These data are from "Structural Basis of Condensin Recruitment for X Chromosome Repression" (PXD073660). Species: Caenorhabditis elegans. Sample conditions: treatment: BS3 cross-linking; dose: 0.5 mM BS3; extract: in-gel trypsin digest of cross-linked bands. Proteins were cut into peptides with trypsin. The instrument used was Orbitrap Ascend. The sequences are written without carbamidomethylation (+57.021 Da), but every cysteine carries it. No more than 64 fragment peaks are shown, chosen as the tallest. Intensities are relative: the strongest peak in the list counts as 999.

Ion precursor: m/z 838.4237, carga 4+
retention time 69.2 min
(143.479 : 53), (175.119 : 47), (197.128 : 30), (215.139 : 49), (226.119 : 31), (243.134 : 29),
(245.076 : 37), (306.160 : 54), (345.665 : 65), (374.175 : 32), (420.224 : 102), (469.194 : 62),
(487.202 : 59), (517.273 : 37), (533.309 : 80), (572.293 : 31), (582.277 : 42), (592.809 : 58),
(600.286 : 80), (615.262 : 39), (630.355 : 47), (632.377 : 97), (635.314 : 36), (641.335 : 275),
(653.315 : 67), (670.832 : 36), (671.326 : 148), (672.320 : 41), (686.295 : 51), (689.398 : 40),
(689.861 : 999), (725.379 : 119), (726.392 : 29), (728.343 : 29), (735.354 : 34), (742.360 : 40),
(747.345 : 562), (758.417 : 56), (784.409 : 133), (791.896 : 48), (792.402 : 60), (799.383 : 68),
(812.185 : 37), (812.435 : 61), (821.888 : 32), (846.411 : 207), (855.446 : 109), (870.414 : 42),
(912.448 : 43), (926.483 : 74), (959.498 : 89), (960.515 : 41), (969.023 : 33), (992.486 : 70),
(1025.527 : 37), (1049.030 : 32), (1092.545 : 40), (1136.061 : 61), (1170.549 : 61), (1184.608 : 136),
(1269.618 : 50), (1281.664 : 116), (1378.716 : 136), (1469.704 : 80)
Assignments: y(1) +R 175.12 | y(2) +M 306.16 | y(6)(2+) 345.67 | y(7) +G 747.35 | y(7)(2+) 374.18 | y(8) +V 846.41 | y(9) +L 959.50 | y(11) +PQ 1184.61 | y(11)(2+) 592.81 | y(12) +P 1281.66 | y(12)(2+) 641.34 | y(13) +P 1378.72 | y(13)(2+) 689.86 | y(14)(2+) +A 725.38 | b(2) +EL 243.13 | b(4) +ED 487.20 | b(5) +I 600.29 | b(6) +A 671.33 | b(7) +L 784.41 | b(8) +A 855.45 | b(9) +A 926.48 | b(11) +DE 1170.55 | b(12) +V 1269.62 | b(14) +AE 1469.70 | y(6)-H2O 672.32 | b(4)-H2O 469.19 | b(5)-H2O 582.28 | b(6)-H2O 653.32 | a(2) 215.14 | a(5) 572.29 | int(PQ) 226.12 | int(ED) 245.08 | int(PPPQ) 420.22 | int(PPPQL) 533.31 | int(PPPQLV) 632.38
Interpretation: ELEDIALAADEVAELMTSAPPPQLVGPSAEMR, 0.90
Modifications: none
Calculated monoisotopic mass: 3349.6422 Da
Precursor error: +7.0 ppm
Explained intensity: 78%
Taxon: Caenorhabditis elegans
Precursor neutral mass: 3349.666 Da